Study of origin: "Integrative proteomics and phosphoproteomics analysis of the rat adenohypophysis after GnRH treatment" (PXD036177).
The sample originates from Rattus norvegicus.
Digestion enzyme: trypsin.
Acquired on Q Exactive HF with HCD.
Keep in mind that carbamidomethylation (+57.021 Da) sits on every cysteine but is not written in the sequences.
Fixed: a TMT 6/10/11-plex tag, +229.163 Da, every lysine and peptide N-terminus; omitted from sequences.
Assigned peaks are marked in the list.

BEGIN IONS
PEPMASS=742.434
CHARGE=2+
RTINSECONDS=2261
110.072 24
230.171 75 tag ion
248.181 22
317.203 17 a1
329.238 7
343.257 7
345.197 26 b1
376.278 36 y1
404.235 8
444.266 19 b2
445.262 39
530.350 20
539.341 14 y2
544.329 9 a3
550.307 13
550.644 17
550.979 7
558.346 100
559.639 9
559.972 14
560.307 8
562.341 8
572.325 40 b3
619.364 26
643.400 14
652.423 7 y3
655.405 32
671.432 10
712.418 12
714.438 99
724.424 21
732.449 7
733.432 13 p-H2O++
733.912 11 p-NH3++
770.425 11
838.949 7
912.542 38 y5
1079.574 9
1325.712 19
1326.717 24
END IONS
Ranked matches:
- DVQPYLYK: 0.99
Formula: C65[13C]8H112N12[15N]2O18
Calculated mass: 1482.8488 Da
Matched intensity: 34%
Cleavages seen: 6 of 7
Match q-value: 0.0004
Species: Rattus norvegicus
Order not shown by the fragments: P4-Y5